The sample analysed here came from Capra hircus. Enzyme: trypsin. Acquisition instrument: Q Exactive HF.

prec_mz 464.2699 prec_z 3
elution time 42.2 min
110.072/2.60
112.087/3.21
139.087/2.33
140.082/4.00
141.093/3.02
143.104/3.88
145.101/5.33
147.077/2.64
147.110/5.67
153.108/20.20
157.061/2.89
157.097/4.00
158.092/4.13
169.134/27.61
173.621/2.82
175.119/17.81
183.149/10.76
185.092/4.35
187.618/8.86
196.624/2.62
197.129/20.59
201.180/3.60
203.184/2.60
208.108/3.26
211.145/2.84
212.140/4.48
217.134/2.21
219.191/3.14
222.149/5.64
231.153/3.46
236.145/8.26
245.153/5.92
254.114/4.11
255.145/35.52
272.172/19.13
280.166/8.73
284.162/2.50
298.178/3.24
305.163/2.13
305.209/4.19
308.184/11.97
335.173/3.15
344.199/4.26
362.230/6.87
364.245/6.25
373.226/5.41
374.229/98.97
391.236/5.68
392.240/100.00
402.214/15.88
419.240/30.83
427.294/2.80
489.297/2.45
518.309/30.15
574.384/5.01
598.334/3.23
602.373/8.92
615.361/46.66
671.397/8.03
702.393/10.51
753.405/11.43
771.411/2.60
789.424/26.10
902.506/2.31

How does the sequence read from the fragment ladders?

The precursor ion at m/z 464.2699 carries charge 3+, so its neutral mass is 1389.788 Da.

The y-ion series, read from the C-terminus, with a start of 19.018 (water plus a proton):
y1 175.119: +156.101 = R
y2 272.172: +97.053 = P
y3 419.240: +147.068 = F
y4 518.309: +99.069 = V
y5 615.361: +97.052 = P
y6 702.393: +87.032 = S
y7 789.424: +87.031 = S
y8 902.506: +113.082 = L/I
Taking the last y ion from MH+ leaves 488.29 = possibly P + S, after taking off the terminal +304.21 (order not shown)

These steps get as far as [gap 488.29]LSSPVFPR, leaving the gaps open. Any L could be I.

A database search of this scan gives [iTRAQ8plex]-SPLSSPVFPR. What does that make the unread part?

- [iTRAQ8plex]-SP: calculated 488.290, observed 488.29
Total: 1389.792 Da calculated, 1389.788 Da from the precursor.

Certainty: high
Matched peaks: Imm-R-NH3 at 112.087 | SP-CO internal at 157.097 | y1-NH3 at 158.092 | PV-CO internal at 169.134 | y1 at 175.119 | PL-CO internal at 183.149 | SP internal at 185.092 | PV internal at 197.129 | PL internal at 211.145 | y2-NH3 at 255.145 | y2 at 272.172 | PLS-H2O internal at 280.166 | SPV internal at 284.162 | PLS internal at 298.178 | y5++ at 308.184 | PVF internal at 344.199 | y3-NH3 at 402.214 | y3 at 419.240 | b2 at 489.297 | y4 at 518.309 | a3 at 574.384 | y5-NH3 at 598.334 | y5 at 615.361 | b4-H2O at 671.397 | y6 at 702.393 | y7-H2O at 771.411 | y7 at 789.424 | y8 at 902.506